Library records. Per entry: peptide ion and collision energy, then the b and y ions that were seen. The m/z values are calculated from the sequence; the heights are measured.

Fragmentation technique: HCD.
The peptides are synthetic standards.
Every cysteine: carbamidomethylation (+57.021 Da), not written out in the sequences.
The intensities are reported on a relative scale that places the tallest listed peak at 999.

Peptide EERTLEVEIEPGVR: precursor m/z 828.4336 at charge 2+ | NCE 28
175.119 166 y1
428.262 999 y4
699.391 333 y12++
763.912 666 y13++
1228.606 500 b10

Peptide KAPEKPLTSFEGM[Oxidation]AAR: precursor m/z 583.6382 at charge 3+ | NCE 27
175.119 30 y1
200.139 210 b2
246.156 20 y2
317.193 30 y3
382.737 20 b7++
399.184 30 y7++
426.235 60 b4
433.261 30 b8++
442.700 10 y8++
464.229 20 y4
476.777 20 b9++
521.250 180 y5
550.311 20 b10++
554.330 30 b5
598.292 70 y11++
614.832 40 b11++
650.293 170 y6
662.340 110 y12++
726.861 20 y13++
764.466 20 b7
775.388 999 y14++
797.361 100 y7
810.906 350 y15++
865.514 20 b8
884.393 120 y8
952.546 10 b9
985.441 80 y9
1098.525 20 y10
1195.578 180 y11

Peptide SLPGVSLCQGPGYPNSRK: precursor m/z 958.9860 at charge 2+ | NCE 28
201.123 10 b2
454.266 30 b5
601.342 130 y5
732.357 40 y13++
781.891 20 y14++
858.928 999 y16++
915.470 20 y17++
918.479 50 y8
942.471 10 b9
975.501 70 y9
999.493 10 b10
1103.559 30 y10
1263.590 50 y11
1316.630 20 b13
1376.674 20 y12
1463.706 50 y13

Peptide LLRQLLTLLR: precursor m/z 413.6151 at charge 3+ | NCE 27
175.119 100 y1
227.175 50 b2
251.671 30 y4++
256.171 50 b4++
288.203 160 y2
312.713 80 b5++
383.277 40 b3
401.287 220 y3
419.779 30 b7++
502.335 999 y4
506.835 160 y8++
511.335 200 b4
563.377 240 y9++
615.419 170 y5
624.419 460 b5
737.503 80 b6
838.551 20 b7

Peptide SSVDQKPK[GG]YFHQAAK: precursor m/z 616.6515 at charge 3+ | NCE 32
147.113 150 y1
175.071 480 b2
218.150 110 y2
274.140 40 b3
277.656 30 y5++
289.187 160 y3
351.190 10 y6++
389.167 90 b4
417.246 160 y4
517.225 20 b5
553.791 30 y8++
554.305 230 y5
574.291 20 b9++
602.317 789 y9++
666.365 430 y10++
701.373 190 y6
716.354 20 b11++
730.394 240 y11++
742.373 30 b7
780.384 80 b12++
787.907 999 y12++
815.902 30 b13++
837.442 579 y13++
851.421 30 b14++
864.436 190 y7
880.958 110 y14++
1106.574 60 y8
1147.574 20 b9
1203.627 889 y9
1331.722 50 y10

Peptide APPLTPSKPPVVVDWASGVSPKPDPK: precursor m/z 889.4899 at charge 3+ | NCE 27
147.113 20 y1
169.097 110 b2
244.166 579 y2
266.150 40 b3
379.234 50 b4
456.245 40 y4
480.282 140 b5
592.856 10 b12++
634.835 10 y12++
642.390 20 b13++
681.393 50 y6
692.349 20 y13++
699.903 40 b14++
768.425 70 y7
792.461 30 b8
792.943 20 b15++
828.461 40 b16++
867.493 20 y8
871.977 10 b17++
889.478 999 y17++
924.515 50 y9
938.004 60 y18++
950.022 10 b19++
993.538 10 b20++
1011.547 110 y10
1082.584 60 y11
1094.094 140 y21++
1144.618 30 y22++
1184.704 20 b12
1212.152 410 b24++
1249.686 110 y24++
1383.690 20 y13
1398.799 20 b14